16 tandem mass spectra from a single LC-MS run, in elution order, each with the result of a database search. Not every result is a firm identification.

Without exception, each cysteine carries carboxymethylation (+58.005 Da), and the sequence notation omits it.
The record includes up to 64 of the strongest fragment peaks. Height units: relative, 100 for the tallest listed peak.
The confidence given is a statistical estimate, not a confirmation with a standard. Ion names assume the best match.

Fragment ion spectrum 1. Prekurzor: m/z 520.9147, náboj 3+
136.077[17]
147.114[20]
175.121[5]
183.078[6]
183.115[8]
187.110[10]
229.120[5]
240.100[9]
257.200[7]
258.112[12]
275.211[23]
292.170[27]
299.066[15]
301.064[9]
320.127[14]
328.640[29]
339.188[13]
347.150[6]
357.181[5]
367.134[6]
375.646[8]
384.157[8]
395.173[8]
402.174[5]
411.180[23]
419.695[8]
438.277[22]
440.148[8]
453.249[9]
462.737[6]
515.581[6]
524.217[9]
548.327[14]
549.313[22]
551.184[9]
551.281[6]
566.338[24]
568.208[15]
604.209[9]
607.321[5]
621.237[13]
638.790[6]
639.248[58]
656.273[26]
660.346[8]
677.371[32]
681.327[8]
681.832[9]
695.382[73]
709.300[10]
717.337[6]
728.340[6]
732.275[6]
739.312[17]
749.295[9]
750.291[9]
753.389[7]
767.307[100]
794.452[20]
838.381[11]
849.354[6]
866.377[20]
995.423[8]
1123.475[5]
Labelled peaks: -
Rank 1: unassigned

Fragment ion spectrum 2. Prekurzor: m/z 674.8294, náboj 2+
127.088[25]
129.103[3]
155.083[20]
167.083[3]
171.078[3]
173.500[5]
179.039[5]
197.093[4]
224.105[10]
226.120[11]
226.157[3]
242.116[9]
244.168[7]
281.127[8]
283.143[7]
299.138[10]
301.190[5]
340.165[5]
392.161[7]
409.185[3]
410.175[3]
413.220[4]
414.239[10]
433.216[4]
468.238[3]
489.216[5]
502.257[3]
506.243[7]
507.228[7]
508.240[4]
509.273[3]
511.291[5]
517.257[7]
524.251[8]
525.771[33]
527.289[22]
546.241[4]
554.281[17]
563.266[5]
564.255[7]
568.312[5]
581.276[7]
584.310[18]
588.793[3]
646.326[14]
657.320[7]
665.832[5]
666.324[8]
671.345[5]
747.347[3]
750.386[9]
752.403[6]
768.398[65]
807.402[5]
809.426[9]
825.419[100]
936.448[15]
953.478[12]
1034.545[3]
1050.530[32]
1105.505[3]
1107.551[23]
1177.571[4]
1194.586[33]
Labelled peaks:
a2+ 127.088
y1-H2O+ 129.103
b2+ 155.083
int. GP(+15.99) 171.078
b3-H2O+ 224.105
int. PQ 226.120
y2-H2O+ 226.157
b3+ 242.116
y2+ 244.168
b4-H2O+ 281.127
int. GPQ 283.143
b4+ 299.138
y3+ 301.190
int. GPQG 340.165
y4+ 414.239
y10-H2O++ 468.238
b6-H2O+ 506.243
b6-NH3+ 507.228
y11-NH3++ 517.257
b6+ 524.251
y11++ 525.771
y5+ 527.289
y12++ 554.281
b7-H2O+ 563.266
b7+ 581.276
y6+ 584.310
y13-H2O++ 588.793
y14++ 646.326
precursor-H2O++ 665.832
precursor-NH3++ 666.324
y7+ 671.345
b9-H2O+ 747.347
y8-H2O+ 750.386
y8+ 768.398
y9-H2O+ 807.402
y9+ 825.419
y10-NH3+ 936.448
y10+ 953.478
y11+ 1050.530
b13+ 1105.505
y12+ 1107.551
y13-NH3+ 1177.571
y13+ 1194.586
Rank 1: GPSGPQGPSGP(+15.99)P(+15.99)GPK 0.75

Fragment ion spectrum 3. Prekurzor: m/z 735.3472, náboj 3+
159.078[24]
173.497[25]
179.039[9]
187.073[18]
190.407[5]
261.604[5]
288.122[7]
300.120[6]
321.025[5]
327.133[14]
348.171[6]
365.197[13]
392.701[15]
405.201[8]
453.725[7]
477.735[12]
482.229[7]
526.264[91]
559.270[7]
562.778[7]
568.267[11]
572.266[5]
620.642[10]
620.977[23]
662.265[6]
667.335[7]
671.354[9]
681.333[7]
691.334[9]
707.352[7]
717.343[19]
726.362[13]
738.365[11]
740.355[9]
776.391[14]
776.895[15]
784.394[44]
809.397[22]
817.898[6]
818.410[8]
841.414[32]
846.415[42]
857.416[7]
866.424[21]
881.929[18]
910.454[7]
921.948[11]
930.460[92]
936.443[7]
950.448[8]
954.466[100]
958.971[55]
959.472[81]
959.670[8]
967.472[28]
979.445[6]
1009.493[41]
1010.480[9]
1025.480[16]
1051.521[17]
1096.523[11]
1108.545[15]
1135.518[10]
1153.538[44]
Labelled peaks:
a2+ 159.078
b2+ 187.073
b3+ 288.122
b4-H2O+ 327.133
y8++ 392.701
y10++ 477.735
y11++ 526.264
b13-H2O++ 568.267
b8+ 726.362
y8+ 784.394
y17-NH3++ 809.397
y17++ 817.898
y9+ 841.414
y18++ 846.415
y19++ 881.929
y20-NH3++ 921.948
y20++ 930.460
b21++ 936.443
y21-NH3++ 950.448
y10+ 954.466
y21++ 958.971
y21++ 13C 959.472
y22++ 1009.493
b11+ 1025.480
y11+ 1051.521
b12+ 1096.523
y12+ 1108.545
b13-H2O+ 1135.518
b13+ 1153.538
Rank 1: GETGPAGRP(+15.99)GEAGPP(+15.99)GP(+15.99)P(+15.99)GPAGEK 0.55 or GETGPAGRP(+15.99)GEAGPP(+15.99)GPP(+15.99)GP(+15.99)AGEK 0.10
The peaks do not settle the modification site.

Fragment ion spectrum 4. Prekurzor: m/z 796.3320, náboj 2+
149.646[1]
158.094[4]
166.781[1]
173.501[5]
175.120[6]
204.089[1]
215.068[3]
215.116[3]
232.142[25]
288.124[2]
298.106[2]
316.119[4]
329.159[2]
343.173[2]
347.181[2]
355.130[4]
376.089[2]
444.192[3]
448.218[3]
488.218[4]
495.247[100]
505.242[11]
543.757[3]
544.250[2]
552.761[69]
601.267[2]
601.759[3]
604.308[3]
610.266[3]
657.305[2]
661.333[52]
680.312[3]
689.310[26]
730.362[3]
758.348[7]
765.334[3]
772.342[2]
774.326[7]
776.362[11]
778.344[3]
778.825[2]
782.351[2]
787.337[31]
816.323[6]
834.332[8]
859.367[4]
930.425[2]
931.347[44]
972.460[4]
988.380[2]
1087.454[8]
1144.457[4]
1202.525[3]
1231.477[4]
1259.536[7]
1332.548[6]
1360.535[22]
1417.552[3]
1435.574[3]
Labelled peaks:
y1-NH3+ 158.094
y1+ 175.120
b2+ 215.068
y2-NH3+ 215.116
y2+ 232.142
a3+ 288.124
b3-H2O+ 298.106
b3+ 316.119
int. DGR 329.159
y3-H2O+ 343.173
b4-H2O+ 355.130
y4+ 448.218
y5-NH3+ 488.218
y10++ 495.247
y5+ 505.242
y11-H2O++ 543.757
y11-NH3++ 544.250
y11++ 552.761
y12-H2O++ 601.267
y12-NH3++ 601.759
y6+ 604.308
y12++ 610.266
y7+ 661.333
y14-H2O++ 680.312
y14++ 689.310
y8-H2O+ 758.348
y8+ 776.362
precursor-H2O++ 787.337
b8+ 816.323
b9+ 931.347
y10-NH3+ 972.460
b10+ 988.380
b11+ 1087.454
b12+ 1144.457
y12-NH3+ 1202.525
b13+ 1231.477
y13-NH3+ 1259.536
a14+ 1332.548
b14+ 1360.535
b15+ 1417.552
Rank 1: (+27.99)-GETGDDGRDGVGSEGR 0.85

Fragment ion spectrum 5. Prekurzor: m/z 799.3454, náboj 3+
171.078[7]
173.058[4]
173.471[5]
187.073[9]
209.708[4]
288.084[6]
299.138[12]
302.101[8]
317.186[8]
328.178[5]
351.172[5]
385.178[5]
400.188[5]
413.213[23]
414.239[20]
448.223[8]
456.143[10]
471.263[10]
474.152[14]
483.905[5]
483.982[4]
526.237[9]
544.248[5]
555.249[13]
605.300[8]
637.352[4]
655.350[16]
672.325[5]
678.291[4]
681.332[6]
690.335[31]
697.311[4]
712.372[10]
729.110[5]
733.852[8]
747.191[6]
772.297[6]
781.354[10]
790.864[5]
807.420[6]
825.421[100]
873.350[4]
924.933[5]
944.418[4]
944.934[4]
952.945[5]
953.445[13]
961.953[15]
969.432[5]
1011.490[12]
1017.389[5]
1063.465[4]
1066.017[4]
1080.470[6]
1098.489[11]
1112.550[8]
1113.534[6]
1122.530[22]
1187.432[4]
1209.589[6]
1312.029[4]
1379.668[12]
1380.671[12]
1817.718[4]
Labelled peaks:
int. P(+15.99)G 171.078
b2+ 173.058
int. GE 187.073
b3+ 288.084
int. P(+15.99)GQ 299.138
int. DGE 302.101
y3+ 317.186
y7++ 328.178
int. PTGE 385.178
int. P(+15.99)GQT 400.188
y9++ 413.213
y4+ 414.239
b5-H2O+ 456.143
y5+ 471.263
b5+ 474.152
int. P(+15.99)GPTGE 555.249
y13++ 605.300
y7+ 655.350
y15-H2O++ 681.332
y15++ 690.335
y8+ 712.372
y16++ 733.852
y9+ 825.421
y21-H2O++ 952.945
y21-NH3++ 953.445
y21++ 961.953
y11+ 1011.490
b11+ 1017.389
y13+ 1209.589
y15+ 1379.668
y15+ 13C 1380.671
Rank 1: GDDGEP(+15.99)GQTGSP(+15.99)GPTGEP(+15.99)GPSGPP(+15.99)GK 0.70

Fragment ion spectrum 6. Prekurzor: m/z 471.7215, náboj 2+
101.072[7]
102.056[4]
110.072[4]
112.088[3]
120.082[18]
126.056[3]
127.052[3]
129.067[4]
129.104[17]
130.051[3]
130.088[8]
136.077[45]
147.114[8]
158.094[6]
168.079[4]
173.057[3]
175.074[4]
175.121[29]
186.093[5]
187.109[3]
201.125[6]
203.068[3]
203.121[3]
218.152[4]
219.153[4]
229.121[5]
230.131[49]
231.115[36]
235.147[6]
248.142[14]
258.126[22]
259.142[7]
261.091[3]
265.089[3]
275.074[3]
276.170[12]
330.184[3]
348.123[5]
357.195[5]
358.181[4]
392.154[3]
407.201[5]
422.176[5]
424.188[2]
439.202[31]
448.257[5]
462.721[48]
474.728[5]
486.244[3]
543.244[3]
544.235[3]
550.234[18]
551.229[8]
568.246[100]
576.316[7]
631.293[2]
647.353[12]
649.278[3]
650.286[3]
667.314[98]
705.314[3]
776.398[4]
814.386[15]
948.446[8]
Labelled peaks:
a1+ 101.072
imm. E 102.056
imm. R-NH3 112.088
imm. F 120.082
y1-NH3+ 158.094
y1+ 175.121
int. VE-CO 201.125
int. VE 229.121
a2+ 248.142
b2-H2O+ 258.126
y2-NH3+ 259.142
int. M(+31.99)T 265.089
y2+ 276.170
b3-H2O+ 357.195
b3-NH3+ 358.181
int. VEM(+31.99) 392.154
y3-NH3+ 422.176
y3+ 439.202
precursor-H2O++ 462.721
b4-H2O+ 486.244
y4-H2O+ 550.234
y4+ 568.246
b5-H2O+ 649.278
y5-NH3+ 650.286
y5+ 667.314
y6+ 814.386
Rank 1: QFVEM(+31.99)TR 0.90

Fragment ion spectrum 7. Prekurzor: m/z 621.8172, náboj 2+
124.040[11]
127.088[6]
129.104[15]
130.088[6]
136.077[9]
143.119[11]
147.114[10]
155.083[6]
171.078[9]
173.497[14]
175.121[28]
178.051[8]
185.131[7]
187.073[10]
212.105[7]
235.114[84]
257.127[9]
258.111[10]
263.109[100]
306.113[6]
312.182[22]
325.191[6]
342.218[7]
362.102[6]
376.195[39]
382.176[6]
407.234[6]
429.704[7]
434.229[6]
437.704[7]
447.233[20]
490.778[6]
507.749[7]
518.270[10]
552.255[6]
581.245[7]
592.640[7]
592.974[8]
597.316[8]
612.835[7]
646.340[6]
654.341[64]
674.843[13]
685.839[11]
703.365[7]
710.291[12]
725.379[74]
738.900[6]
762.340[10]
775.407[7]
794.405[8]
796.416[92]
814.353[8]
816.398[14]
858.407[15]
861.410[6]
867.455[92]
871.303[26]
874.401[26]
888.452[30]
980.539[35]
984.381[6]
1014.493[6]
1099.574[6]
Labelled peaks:
y1+ 175.121
int. LA 185.131
a2+ 235.114
int. AAGG 257.127
b2+ 263.109
y2+ 312.182
b3+ 376.195
y9++ 434.229
b4+ 447.233
y10++ 490.778
b5+ 518.270
y5+ 597.316
y6+ 654.341
y7+ 725.379
y8+ 796.416
y9+ 867.455
y10+ 980.539
Rank 1: M(+31.99)VLAAAGGVEHR 0.85
Protein: Cytochrome b-c1 complex subunit 1, mitochondrial (UQCRC1, A0A4X1T0P2); Position in protein: 237-248

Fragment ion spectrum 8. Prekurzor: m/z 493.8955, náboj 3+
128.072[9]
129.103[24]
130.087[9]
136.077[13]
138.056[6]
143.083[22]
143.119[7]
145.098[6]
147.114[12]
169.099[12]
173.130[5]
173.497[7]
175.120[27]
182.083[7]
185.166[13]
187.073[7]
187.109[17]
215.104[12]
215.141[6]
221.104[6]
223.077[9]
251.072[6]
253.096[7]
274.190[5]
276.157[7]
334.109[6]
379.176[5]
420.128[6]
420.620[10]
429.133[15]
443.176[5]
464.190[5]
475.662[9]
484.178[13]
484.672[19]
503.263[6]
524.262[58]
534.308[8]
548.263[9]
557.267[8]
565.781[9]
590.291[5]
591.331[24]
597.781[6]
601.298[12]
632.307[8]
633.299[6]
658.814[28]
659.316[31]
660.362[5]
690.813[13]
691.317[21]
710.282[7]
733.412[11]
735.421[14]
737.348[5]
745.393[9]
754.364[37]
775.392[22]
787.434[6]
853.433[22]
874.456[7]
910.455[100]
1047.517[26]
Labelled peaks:
imm. Y 136.077
y1+ 175.120
int. DA 187.073
a2+ 187.109
b2+ 215.104
y2+ 274.190
int. DAM(+15.99) 334.109
y9++ 524.262
y4+ 534.308
y10-CH4SO++ 565.781
y5+ 591.331
y10++ 597.781
y11-CH4SO++ 601.298
y11++ 633.299
y12-CH4SO++ 658.814
y12-CH4SO++ 13C 659.316
y12++ 690.813
y12++ 13C 691.317
y6+ 754.364
y7+ 853.433
y8+ 910.455
y9+ 1047.517
Rank 1: VDAM(+15.99)HGVM(+31.99)GPYVR 0.90

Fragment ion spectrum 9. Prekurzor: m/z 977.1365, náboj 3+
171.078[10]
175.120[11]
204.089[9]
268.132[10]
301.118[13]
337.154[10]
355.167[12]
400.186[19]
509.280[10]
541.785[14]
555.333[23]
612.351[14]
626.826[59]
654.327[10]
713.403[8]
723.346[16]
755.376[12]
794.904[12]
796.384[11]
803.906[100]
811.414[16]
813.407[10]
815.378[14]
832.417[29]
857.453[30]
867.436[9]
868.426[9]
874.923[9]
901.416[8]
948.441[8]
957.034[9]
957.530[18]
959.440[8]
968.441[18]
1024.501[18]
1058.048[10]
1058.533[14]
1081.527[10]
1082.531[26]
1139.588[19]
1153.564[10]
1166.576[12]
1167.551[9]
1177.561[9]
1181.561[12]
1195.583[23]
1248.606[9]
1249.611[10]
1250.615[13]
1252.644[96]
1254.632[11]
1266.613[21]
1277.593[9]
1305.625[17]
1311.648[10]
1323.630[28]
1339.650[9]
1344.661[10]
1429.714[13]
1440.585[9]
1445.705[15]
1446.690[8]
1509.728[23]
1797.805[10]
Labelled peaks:
int. P(+15.99)G 171.078
y1+ 175.120
int. GPP(+15.99) 268.132
int. SGPP(+15.99) 355.167
b5+ 400.186
int. PP(+15.99)GLAG 509.280
y11++ 541.785
y5+ 555.333
y6+ 612.351
y13++ 626.826
y7+ 713.403
y16++ 755.376
y17-H2O++ 794.904
y17++ 803.906
y18++ 832.417
y9+ 857.453
y23++ 1058.048
y12+ 1139.588
b14-H2O+ 1177.561
b14+ 1195.583
b15-H2O+ 1248.606
b15-H2O+ 13C 1249.611
b15-H2O+ 13C2 1250.615
y13+ 1252.644
b15+ 1266.613
b16-H2O+ 1305.625
b16+ 1323.630
y14+ 1339.650
y16+ 1509.728
Rank 1: GPTGSP(+15.99)GTSGPP(+15.99)GLAGPP(+15.99)GSP(+15.99)GPQGSTGP(+15.99)PGIR 0.25 or GPTGSPGTSGP(+15.99)P(+15.99)GLAGPP(+15.99)GSP(+15.99)GPQGSTGPP(+15.99)GIR 0.10
The peaks do not settle the modification site.

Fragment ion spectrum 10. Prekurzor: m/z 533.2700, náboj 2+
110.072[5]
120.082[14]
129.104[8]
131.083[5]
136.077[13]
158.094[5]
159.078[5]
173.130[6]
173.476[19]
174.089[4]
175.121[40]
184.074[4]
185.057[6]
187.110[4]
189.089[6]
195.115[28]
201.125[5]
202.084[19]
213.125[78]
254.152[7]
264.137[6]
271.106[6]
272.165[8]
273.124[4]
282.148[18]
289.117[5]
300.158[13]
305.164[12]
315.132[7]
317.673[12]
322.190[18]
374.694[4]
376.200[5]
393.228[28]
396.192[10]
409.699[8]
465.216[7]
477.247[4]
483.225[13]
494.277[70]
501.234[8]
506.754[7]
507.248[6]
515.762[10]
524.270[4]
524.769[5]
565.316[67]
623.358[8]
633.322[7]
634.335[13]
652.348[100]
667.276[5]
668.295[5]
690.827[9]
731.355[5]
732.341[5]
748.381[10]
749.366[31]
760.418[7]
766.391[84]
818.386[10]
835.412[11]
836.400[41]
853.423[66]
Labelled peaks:
imm. F 120.082
int. AS-CO 131.083
y1-NH3+ 158.094
int. AS 159.078
int. SN-CO 174.089
y1+ 175.121
int. SN-H2O 184.074
b2-H2O+ 195.115
int. SN 202.084
b2+ 213.125
int. SNS-H2O 271.106
a3+ 272.165
int. ASN 273.124
b3-H2O+ 282.148
int. SNS 289.117
b3+ 300.158
y2-NH3+ 305.164
y6-H2O++ 317.673
y2+ 322.190
y7-H2O++ 374.694
y3-NH3+ 376.200
y3+ 393.228
b4-H2O+ 396.192
y4-NH3+ 477.247
b5-H2O+ 483.225
y4+ 494.277
b5+ 501.234
precursor-H2O++ 524.270
precursor-H2O++ 13C 524.769
y5+ 565.316
y6-H2O+ 634.335
y6+ 652.348
y7-H2O+ 748.381
y7-NH3+ 749.366
y7+ 766.391
y8-H2O+ 835.412
y8-NH3+ 836.400
y8+ 853.423
Rank 1: (+27.99)-IASNSATAFR 0.90

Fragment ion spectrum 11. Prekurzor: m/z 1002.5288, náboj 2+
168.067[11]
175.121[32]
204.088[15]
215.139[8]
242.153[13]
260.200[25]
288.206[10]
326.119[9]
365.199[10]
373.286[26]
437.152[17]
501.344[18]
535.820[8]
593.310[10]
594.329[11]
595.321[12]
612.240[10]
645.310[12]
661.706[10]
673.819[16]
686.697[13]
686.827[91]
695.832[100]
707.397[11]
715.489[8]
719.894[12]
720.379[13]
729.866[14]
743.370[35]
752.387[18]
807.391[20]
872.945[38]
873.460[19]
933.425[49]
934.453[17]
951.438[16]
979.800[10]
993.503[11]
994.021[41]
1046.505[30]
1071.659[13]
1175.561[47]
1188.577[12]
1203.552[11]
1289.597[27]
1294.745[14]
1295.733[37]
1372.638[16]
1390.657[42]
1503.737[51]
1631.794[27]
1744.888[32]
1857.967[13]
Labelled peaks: -
Rank 1: no confident match

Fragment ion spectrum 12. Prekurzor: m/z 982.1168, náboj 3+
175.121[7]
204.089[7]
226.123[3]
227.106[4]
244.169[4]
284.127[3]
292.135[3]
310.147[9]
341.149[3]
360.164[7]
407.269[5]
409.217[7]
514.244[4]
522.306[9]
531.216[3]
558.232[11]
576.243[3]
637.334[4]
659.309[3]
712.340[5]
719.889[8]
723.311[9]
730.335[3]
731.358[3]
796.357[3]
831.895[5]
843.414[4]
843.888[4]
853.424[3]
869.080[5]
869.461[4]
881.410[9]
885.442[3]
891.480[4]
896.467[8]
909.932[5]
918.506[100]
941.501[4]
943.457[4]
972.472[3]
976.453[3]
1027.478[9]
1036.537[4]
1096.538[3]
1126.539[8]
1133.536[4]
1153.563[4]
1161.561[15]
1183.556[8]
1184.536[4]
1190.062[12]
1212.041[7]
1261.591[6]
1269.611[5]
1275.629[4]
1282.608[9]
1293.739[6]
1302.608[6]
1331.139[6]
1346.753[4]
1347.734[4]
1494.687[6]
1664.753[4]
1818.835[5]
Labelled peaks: -
Rank 1: none found

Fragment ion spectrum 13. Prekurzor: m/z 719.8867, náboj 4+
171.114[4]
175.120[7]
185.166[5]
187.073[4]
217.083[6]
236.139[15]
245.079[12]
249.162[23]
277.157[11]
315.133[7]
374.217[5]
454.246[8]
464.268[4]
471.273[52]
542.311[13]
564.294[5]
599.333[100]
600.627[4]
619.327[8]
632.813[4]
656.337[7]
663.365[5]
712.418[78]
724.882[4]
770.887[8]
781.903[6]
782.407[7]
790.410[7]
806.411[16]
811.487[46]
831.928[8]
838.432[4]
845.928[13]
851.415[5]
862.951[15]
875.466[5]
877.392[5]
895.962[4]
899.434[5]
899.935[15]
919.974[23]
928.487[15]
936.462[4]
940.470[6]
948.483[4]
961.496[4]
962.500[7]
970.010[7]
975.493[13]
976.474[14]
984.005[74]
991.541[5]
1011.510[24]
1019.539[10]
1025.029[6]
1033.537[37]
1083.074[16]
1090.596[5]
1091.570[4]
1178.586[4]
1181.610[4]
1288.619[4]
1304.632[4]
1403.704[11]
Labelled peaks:
int. GI 171.114
y1+ 175.120
y5++ 236.139
a2+ 249.162
b2+ 277.157
y4+ 374.217
y5-NH3+ 454.246
y5+ 471.273
y6+ 542.311
y7+ 599.333
b18+++ 656.337
y8+ 712.418
b14++ 770.887
b15++ 806.411
y9+ 811.487
b16++ 862.951
b7+ 877.392
b17++ 919.974
b18-NH3++ 975.493
b18++ 984.005
b19-NH3++ 1025.029
b19++ 1033.537
b20++ 1083.074
b12+ 1304.632
b13+ 1403.704
Rank 1: YLNS(+27.99)FSHVGTGIVHAINQVVLGAPAGAR 0.40 or YLNSFS(+27.99)HVGTGIVHAINQVVLGAPAGAR 0.40
The peaks do not settle the modification site.

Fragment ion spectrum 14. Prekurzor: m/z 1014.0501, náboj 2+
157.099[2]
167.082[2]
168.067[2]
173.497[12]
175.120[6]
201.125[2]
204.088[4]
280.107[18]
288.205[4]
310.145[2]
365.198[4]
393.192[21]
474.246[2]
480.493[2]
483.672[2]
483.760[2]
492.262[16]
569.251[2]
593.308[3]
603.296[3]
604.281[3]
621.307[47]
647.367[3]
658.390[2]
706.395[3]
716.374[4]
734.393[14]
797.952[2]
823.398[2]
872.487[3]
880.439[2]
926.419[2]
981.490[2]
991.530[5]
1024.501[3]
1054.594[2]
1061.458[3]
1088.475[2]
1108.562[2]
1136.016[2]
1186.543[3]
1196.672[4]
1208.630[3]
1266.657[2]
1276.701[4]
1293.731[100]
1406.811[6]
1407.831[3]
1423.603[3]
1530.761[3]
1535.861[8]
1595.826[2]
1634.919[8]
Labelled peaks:
y1+ 175.120
int. SL 201.125
b2+ 280.107
y2+ 288.205
a3+ 365.198
b3+ 393.192
b4-H2O+ 474.246
b4+ 492.262
a5+ 593.308
b5-H2O+ 603.296
b5-NH3+ 604.281
b5+ 621.307
y12++ 647.367
a6+ 706.395
b6-H2O+ 716.374
b6+ 734.393
y8+ 872.487
y11+ 1196.672
y12-NH3+ 1276.701
y12+ 1293.731
y13+ 1406.811
y14+ 1535.861
y15+ 1634.919
Rank 1: (+27.99)-NHLVEIPPNLPSSLAELR 0.90

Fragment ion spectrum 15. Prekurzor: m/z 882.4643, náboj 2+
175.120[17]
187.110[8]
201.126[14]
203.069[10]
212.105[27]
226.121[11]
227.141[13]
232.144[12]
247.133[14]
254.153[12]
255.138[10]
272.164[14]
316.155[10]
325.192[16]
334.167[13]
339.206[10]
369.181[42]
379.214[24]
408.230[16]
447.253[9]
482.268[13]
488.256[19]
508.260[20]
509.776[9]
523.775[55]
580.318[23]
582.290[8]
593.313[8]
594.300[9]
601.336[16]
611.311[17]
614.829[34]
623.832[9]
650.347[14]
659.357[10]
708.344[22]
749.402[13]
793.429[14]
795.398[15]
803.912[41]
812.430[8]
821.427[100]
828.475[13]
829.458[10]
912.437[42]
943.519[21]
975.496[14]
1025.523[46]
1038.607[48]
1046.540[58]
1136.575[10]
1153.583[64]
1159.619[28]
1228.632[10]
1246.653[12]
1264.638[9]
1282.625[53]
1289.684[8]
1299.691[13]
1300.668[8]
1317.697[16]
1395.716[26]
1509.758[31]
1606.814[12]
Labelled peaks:
int. PGA 226.121
y2+ 247.133
int. ALS-H2O 254.153
int. ALS 272.164
y3-H2O+ 316.155
y3+ 334.167
int. LPGA 339.206
y4+ 447.253
b10++ 488.256
b11++ 523.775
b12++ 580.318
b6+ 593.313
b13-H2O++ 614.829
b13++ 623.832
b14-H2O++ 650.347
b14++ 659.357
b7+ 708.344
a8+ 793.429
b8+ 821.427
y10+ 943.519
b10+ 975.496
y11-H2O+ 1038.607
b11+ 1046.540
b12+ 1159.619
b13-H2O+ 1228.632
b13+ 1246.653
b14-H2O+ 1299.691
b14+ 1317.697
Rank 1: AVGHLDDLPGALSALSDL 0.99

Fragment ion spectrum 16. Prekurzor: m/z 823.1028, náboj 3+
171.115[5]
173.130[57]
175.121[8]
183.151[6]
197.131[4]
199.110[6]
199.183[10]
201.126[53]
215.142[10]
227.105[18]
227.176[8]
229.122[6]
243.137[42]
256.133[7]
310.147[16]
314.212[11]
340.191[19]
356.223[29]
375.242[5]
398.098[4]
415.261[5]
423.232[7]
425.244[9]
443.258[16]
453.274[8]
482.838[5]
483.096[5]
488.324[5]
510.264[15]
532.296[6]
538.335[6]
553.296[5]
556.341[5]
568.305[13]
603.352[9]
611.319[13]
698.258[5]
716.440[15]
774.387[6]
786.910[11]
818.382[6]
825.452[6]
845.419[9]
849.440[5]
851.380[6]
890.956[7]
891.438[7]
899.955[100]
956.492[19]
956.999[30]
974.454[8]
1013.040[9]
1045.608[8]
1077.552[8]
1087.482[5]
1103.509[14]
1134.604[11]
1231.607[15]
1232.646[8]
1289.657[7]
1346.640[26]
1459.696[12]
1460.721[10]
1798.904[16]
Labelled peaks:
a2+ 173.130
int. PE-CO 199.110
int. LL-CO 199.183
b2+ 201.126
int. LE-CO 215.142
int. PE 227.105
int. LL 227.176
int. ID 229.122
int. LE 243.137
y2+ 310.147
b3+ 314.212
int. IPE 340.191
int. LLE 356.223
a4+ 415.261
y3+ 423.232
b4-H2O+ 425.244
b4+ 443.258
int. ELIP 453.274
y4+ 510.264
b5-H2O+ 538.335
b5+ 556.341
int. PELID 568.305
y5+ 611.319
y6+ 774.387
y13++ 786.910
y7+ 845.419
y15-H2O++ 890.956
y15-NH3++ 891.438
y15++ 899.955
y16++ 956.492
y16++ 13C 956.999
y8+ 974.454
y17++ 1013.040
y18++ 1077.552
y9+ 1103.509
y10+ 1231.607
y11+ 1346.640
y12+ 1459.696
y15+ 1798.904
Rank 1: SLLELIPELIDKEEAYTSIM(+31.99)K 0.90

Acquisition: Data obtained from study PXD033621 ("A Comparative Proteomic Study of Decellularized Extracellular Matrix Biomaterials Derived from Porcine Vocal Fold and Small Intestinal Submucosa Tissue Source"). Species sampled: Sus scrofa. The peptides result from digestion with trypsin. The measurements were made on Orbitrap Fusion.